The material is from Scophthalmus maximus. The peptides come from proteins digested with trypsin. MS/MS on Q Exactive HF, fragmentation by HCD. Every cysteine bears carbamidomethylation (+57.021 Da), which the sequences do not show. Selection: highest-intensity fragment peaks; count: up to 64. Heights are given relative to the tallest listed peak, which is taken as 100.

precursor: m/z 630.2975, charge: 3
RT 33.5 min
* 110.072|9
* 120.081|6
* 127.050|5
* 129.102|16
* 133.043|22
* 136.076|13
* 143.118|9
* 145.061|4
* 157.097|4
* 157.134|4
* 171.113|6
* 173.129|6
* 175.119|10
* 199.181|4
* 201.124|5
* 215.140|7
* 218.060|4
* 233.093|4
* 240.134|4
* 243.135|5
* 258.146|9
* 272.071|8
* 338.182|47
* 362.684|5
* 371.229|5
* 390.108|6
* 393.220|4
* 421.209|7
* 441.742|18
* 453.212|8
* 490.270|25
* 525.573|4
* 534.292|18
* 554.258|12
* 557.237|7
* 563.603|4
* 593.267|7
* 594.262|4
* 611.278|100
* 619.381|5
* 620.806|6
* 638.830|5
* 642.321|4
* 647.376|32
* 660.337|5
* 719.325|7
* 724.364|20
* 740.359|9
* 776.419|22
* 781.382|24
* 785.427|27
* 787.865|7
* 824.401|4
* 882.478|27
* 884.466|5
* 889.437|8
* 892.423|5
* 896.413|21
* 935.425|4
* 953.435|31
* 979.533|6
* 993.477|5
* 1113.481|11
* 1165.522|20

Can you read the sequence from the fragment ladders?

Taking the precursor at m/z 630.2975 with its charge of 3+, we get a neutral mass of 1887.871 Da.

Starting from water plus a proton (19.018), the y series reads from the C-terminus:
y1 175.119: +156.101 = R
y2 338.182: +163.063 = Y
y3 453.212: +115.030 = D
y4 554.258: +101.046 = T
y5 611.278: +57.020 = G
y6 724.364: +113.086 = L/I
y7 781.382: +57.018 = G
y8 896.413: +115.031 = perhaps D
y9 953.435: +57.022 = G
Remainder from the last y ion to MH+: 935.44 = a stretch that the mass alone does not identify

b ions, from the N-terminus, starting at a proton (1.007):
b2 258.146: +257.139 = a gap that fits E + K, or R + T (order open)
b3 421.209: +163.063 = Y
b4 534.292: +113.083 = L/I
b5 647.376: +113.084 = L/I
b6 776.419: +129.043 = E
b8 993.477: +217.058 = a gap that fits C(+57.02) + G (order open)
b10 1165.522: +172.045 = a gap that fits D + G (order open)

Across the two ladders, b 776.419 to the complement of y 953.435: 160.03 = C(+57.02)

Together the steps give <257.139>YLLECG<115.031>GLGTDYR, with each open stretch written as its mass. Any L could be I.

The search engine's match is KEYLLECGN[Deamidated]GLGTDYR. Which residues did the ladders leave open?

KE weighs 257.138, for the gap of 257.139.
N[Deamidated] weighs 115.027, for the gap of 115.031.
Peptide mass: 1887.867 Da (calculated).

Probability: 99%
Interpreted peaks: 133.043 [imm(C(cam))] | 136.076 [imm(Y)] | 143.118 [int(GL-CO)] | 171.113 [int(GL)] | 175.119 [y1] | 215.140 [int(LE-CO)] | 218.060 [int(CG)] | 240.134 [b2-H2O] | 243.135 [int(LE)] | 258.146 [b2] | 338.182 [y2] | 362.684 [y6 2+] | 390.108 [int(CGN[Deamidated]G)] | 393.220 [a3] | 421.209 [b3] | 453.212 [y3] | 534.292 [b4] | 554.258 [y4] | 557.237 [y10 2+] | 593.267 [y5-H2O] | 594.262 [y5-NH3] | 611.278 [y5] | 619.381 [a5] | 647.376 [b5] | 724.364 [y6] | 776.419 [b6] | 781.382 [y7] | 896.413 [y8] | 935.425 [y9-H2O] | 953.435 [y9] | 993.477 [b8] | 1165.522 [b10]